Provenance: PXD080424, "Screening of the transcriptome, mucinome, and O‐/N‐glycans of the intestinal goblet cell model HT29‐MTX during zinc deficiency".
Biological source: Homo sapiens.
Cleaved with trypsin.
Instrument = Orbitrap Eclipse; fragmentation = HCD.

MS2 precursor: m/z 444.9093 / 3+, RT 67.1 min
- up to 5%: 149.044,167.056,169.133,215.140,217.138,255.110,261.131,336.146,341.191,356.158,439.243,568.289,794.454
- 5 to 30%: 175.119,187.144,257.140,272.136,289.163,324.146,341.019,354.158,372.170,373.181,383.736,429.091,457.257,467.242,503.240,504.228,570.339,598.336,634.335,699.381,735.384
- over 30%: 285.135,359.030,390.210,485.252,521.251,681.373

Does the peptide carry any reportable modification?
None to report.

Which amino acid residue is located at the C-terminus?
Residue: arginine (R).

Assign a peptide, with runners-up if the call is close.
HFSLLTIMTNR, confident, 99%

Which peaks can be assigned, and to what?
| m/z | ion |
|---|---|
| 175.119 | y1 |
| 289.163 | y2 |
| 390.210 | y3 |
| 521.251 | y4 |
| 261.131 | y4 2+ |
| 634.335 | y5 |
| 735.384 | y6 |
| 285.135 | b2 |
| 372.170 | b3 |
| 485.252 | b4 |
| 598.336 | b5 |
| 699.381 | b6 |
| 272.136 | y2-NH3 |
| 373.181 | y3-NH3 |
| 503.240 | y4-H2O |
| 504.228 | y4-NH3 |
| 354.158 | b3-H2O |
| 467.242 | b4-H2O |
| 681.373 | b6-H2O |
| 341.191 | b6-H2O 2+ |
| 794.454 | b7-H2O |
| 257.140 | a2 |
| 457.257 | a4 |
| 570.339 | a5 |
| 187.144 | int. LT-CO |
| 215.140 | int. LT |

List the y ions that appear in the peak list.
y1, y2, y3, y4, y5 and y6.